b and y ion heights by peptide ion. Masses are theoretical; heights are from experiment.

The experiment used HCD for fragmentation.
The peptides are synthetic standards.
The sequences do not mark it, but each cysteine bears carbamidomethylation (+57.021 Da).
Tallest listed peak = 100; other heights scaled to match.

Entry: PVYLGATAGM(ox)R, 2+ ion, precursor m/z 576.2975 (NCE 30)
175.12 19 y1
197.13 100 b2
360.19 85 b3
379.18 5 y3
396.71 2 y8^2
450.21 7 y4
473.28 14 b4
478.24 3 y9^2
530.30 3 b5
551.26 15 y5
601.33 3 b6
622.30 15 y6
679.32 90 y7
702.38 1 b7
792.40 38 y8
955.47 67 y9
1054.54 8 y10

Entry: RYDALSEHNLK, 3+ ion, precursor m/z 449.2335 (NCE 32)
147.11 11 y1
256.15 7 y4^2
260.20 3 y2
320.17 4 b2
353.68 2 b6^2
364.19 8 y6^2
374.24 13 y3
420.73 2 y7^2
435.20 66 b3
486.73 15 b8^2
506.24 100 b4
511.30 19 y4
543.75 18 b9^2
600.29 2 b10^2
619.32 20 b5
640.34 10 y5
706.35 7 b6
727.37 36 y6
835.39 15 b7
840.46 2 y7
972.45 1 b8

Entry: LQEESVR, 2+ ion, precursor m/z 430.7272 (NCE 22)
175.12 3 y1
242.15 43 b2
361.22 8 y3
371.19 5 b3
374.19 14 y6^2
490.26 13 y4
619.30 100 y5
747.36 11 y6

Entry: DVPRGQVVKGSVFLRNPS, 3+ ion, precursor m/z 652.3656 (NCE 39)
106.05 3 y1
203.10 98 y2
215.10 15 b2
317.15 6 y3
327.17 7 b6^2
367.20 7 y6^2
376.71 2 b7^2
468.26 10 b4
473.25 15 y4
518.80 9 b10^2
525.28 7 b5
552.81 8 y10^2
562.31 4 b11^2
586.33 24 y5
653.34 65 b6
733.40 61 y6
752.40 69 b7
819.98 2 b15^2
822.47 3 y15^2
832.47 21 y7
851.47 36 b8
871.00 12 y16^2
877.00 3 b16^2
919.50 25 y8
920.53 10 y17^2
976.52 100 y9
979.57 5 b9
1036.59 3 b10
1104.62 39 y10
1203.68 4 y11

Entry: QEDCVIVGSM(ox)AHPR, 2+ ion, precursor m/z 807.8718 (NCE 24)
258.11 12 b2
272.17 75 y2
373.14 12 b3
621.81 12 y11^2
632.23 38 b5
679.32 25 y12^2
714.34 12 y6
745.32 25 b6
771.36 100 y7
844.39 25 b7
870.43 88 y8
983.51 62 y9
1343.57 38 b12
1357.64 12 y12

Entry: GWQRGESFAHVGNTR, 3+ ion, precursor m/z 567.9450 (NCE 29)
175.12 5 y1
342.18 65 y6^2
377.70 15 y7^2
447.23 100 y4
494.75 10 y9^2
510.24 5 b9^2
546.30 95 y5
578.77 55 b10^2
628.30 15 b11^2
683.36 40 y6
714.33 10 b6
729.86 10 y13^2
754.40 10 y7
801.36 15 b7
948.43 15 b8
1019.47 70 b9

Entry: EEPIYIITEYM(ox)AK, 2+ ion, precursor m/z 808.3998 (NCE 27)
147.11 3 y1
218.15 4 y2
259.09 29 b2
356.15 15 b3
365.19 8 y3
469.23 11 b4
528.25 19 y4
574.29 2 y9^2
632.29 18 b5
657.29 18 y5
679.36 100 y11^2
745.38 14 b6
758.34 68 y6
858.46 4 b7
871.42 94 y7
984.51 63 y8
1147.57 81 y9
1260.65 8 y10
1357.71 20 y11